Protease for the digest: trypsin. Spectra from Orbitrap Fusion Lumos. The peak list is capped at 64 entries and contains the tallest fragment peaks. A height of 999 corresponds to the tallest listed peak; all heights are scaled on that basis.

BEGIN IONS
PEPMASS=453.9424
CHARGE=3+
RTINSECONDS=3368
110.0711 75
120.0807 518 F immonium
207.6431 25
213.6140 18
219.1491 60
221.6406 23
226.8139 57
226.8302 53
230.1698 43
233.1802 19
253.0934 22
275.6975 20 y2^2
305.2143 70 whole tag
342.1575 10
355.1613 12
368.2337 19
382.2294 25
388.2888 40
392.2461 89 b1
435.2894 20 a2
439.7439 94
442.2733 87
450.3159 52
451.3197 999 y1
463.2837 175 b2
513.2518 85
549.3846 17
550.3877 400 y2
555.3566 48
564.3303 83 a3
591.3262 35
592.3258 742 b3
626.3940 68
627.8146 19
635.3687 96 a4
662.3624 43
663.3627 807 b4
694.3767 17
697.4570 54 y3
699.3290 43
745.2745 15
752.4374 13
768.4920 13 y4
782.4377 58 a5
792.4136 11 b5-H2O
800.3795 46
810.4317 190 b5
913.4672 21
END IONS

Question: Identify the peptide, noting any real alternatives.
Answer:
  (+304.21)-SAEAFVK(+304.21) - 0.99
Another precursor seems to contribute: (+304.21)-HIAHDFNDPLTWSHNR (5+, m/z 453.63): y4 513.25, b2 555.36, b3 626.39, y5 699.33, y6 800.38, y7 913.47